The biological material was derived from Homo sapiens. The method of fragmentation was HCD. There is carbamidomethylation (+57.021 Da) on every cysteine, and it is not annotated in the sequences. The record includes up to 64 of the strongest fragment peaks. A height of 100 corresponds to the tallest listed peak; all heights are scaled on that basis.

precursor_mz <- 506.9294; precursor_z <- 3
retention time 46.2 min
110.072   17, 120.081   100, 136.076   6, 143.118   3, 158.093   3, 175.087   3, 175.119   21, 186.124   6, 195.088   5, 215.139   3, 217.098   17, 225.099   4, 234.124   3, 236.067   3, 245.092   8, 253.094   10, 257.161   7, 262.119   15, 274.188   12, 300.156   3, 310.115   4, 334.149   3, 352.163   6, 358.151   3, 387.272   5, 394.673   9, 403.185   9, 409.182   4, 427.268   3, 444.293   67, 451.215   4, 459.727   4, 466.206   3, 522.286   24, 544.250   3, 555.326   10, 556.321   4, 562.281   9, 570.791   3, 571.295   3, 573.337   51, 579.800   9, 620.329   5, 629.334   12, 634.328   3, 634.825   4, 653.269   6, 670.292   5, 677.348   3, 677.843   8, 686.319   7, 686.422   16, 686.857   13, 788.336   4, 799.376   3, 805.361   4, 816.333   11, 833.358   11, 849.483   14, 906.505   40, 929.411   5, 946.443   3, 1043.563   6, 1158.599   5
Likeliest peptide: FNVDHGYLEGLVR
Confidence in the match: high, 99%
Calculated monoisotopic mass: 1517.7627 Da
Precursor mass error: +2.4 ppm
Matched intensity: 83%
Source protein: V-type proton ATPase subunit d 2 (ATP6V0D2, Q8N8Y2)
Residues: 9-21
What each peak is: y1 = 175.119 | y2 = 274.188 | y3 = 387.272 | y4 = 444.293 | y5 = 573.337 | y6 = 686.422 | y7 = 849.483 | y8 = 906.505 | y9 = 1043.563 | y9(2+) = 522.286 | y10 = 1158.599 | y10(2+) = 579.800 | y11(2+) = 629.334 | b2 = 262.119 | b6 = 670.292 | b7 = 833.358 | b8 = 946.443 | y1-NH3 = 158.093 | y2-NH3 = 257.161 | y4-NH3 = 427.268 | y5-H2O = 555.326 | y10-H2O(2+) = 570.791 | y11-H2O(2+) = 620.329 | y12-H2O(2+) = 677.348 | y12-NH3(2+) = 677.843 | b2-NH3 = 245.092 | b6-NH3 = 653.269 | b7-NH3 = 816.333 | b8-NH3 = 929.411 | a2 = 234.124 | a7 = 805.361 | HG internal = 195.088 | DH-CO internal = 225.099 | DH internal = 253.094 | LEG internal = 300.156 | DHG internal = 310.115 | VDH internal = 352.163 | HGY internal = 358.151 | VDHG internal = 409.182 | NVDH internal = 466.206 | Imm-H = 110.072 | Imm-F = 120.081 | Imm-Y = 136.076 | y10-H2O(2+) M+1 = 571.295